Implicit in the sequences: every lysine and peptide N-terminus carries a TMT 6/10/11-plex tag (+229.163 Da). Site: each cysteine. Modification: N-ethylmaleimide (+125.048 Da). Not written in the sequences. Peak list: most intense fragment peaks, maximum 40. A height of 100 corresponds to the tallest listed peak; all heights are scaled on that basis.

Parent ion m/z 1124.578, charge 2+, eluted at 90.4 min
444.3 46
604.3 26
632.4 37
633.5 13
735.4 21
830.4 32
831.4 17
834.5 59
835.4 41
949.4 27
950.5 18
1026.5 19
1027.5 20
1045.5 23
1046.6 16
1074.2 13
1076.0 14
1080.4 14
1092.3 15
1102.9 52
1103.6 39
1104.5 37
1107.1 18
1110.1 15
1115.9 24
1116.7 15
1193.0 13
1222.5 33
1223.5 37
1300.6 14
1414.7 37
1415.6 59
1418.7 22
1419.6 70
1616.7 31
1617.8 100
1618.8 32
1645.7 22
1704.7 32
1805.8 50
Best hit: VDTSPTPVSWDVMCK - secure, 99%
Formula: C94[13C]8H160N20[15N]2O30S2; Share of listed intensity explained: 39%; Bond coverage: 8 of 14; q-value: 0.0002
Fragment ions: b_2 (444.3); y_2 (604.3); b_4 (632.4); b_4 isotope (633.5); y_3 (735.4); b_6 (830.4); b_6 isotope (831.4); y_4 (834.5); y_4 isotope (835.4); y_5 (949.4); y_5 isotope (950.5); b_8 (1026.5); y_7 (1222.5); b_11 (1414.7); y_9 (1418.7); y_11 (1616.7)

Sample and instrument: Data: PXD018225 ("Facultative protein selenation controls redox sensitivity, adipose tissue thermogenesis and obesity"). This sample is of Mus musculus origin. Protein digestion was performed with trypsin. Which instrument and fragmentation? LTQ Orbitrap Velos and CID. Fragment m/z values are accurate only to about 0.5.